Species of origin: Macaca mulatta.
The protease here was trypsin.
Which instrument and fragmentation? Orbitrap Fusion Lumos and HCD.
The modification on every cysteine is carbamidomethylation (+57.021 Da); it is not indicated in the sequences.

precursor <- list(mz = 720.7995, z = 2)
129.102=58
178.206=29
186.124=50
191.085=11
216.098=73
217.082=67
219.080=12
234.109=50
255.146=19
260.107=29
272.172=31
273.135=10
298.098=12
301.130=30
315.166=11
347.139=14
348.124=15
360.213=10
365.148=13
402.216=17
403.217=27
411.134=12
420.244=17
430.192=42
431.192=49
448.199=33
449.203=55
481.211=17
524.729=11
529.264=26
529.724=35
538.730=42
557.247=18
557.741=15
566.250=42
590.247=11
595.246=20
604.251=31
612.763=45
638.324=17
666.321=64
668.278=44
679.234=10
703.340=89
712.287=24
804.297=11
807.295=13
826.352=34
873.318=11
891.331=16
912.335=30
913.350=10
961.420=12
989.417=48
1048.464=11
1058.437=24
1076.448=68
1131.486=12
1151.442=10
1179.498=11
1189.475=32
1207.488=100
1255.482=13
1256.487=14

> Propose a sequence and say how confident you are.
#1 GKEDVHCYSMQS	99%

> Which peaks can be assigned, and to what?
1207.488 b10
216.098 y2-H2O
1076.448 b9
217.082 y2-NH3
666.321 b6
234.109 y2
186.124 b2
989.417 b8
668.278 b11^2
538.730 b9^2
430.192 b4
529.724 b9-H2O^2
826.352 b7
1189.475 b10-H2O
604.251 b10^2
912.335 y7
260.107 int MQ
529.264 b5
1058.437 b9-H2O
712.287 precursor-NH3^2
595.246 b10-H2O^2
638.324 a6
348.124 y3-NH3
1256.487 y10 M+1
347.139 y3-H2O
365.148 y3
1255.482 y10
961.420 a8
411.134 int CYS
219.080 int SM
298.098 int HC
315.166 b3
1179.498 a10
191.085 int SM-CO

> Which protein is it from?
Insulin-like growth factor-binding protein 3 (IGFBP3, I0FH47), residues 279 to 290 (shared; other genes: 1).

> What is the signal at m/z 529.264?
The peak at m/z 529.264 is assigned to b5, which represents the first 5 residues (GKEDV), charge 1+.

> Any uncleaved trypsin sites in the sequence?
1, after K2.